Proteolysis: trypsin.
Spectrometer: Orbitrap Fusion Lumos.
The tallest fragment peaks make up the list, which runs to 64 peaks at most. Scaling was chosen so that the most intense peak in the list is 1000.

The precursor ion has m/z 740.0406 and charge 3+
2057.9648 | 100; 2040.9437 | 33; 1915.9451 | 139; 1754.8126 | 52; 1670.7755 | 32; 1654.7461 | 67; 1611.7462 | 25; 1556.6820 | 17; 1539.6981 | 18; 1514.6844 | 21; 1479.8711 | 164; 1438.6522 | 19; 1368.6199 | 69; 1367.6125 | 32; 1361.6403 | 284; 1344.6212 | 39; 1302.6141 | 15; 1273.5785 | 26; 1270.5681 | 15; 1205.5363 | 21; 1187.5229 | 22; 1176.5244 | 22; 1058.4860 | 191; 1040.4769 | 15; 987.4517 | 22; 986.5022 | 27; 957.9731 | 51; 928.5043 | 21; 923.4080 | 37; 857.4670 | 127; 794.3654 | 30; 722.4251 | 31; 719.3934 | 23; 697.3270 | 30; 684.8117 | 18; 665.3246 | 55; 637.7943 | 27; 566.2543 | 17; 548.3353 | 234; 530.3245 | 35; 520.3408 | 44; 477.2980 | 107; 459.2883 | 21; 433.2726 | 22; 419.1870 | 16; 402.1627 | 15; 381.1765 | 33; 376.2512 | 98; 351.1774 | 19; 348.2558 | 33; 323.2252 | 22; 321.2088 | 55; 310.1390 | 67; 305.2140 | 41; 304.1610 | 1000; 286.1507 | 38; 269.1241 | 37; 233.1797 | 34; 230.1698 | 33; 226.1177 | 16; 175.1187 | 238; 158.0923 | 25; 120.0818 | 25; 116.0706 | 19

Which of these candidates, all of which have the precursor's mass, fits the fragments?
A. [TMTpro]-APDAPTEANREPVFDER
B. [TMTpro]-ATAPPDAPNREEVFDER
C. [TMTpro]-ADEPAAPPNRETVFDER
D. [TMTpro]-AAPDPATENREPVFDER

Select B ([TMTpro]-ATAPPDAPNREEVFDER). Series b and y, matched ions: 10 for A, 15 for B, 7 for C and 8 for D.

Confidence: 99%
Interpreted peaks:
120.08  imm(F)
158.09  y1-NH3
175.12  y1
286.15  y2-H2O
304.16  y2
305.21  intact tag
310.14  int. PPD
348.26  a1
376.25  b1
381.18  int. APPD
402.16  y3-NH3
419.19  y3
459.29  b2-H2O
477.30  b2
520.34  a3
530.32  b3-H2O
548.34  b3
566.25  y4
665.32  y5
794.37  y6
857.47  b6
923.41  y7
928.50  b7
957.97  b15++
1176.52  y9-NH3
1273.58  y10-NH3
1344.62  y11-NH3
1361.64  y11
1556.68  y13-NH3
1670.78  y14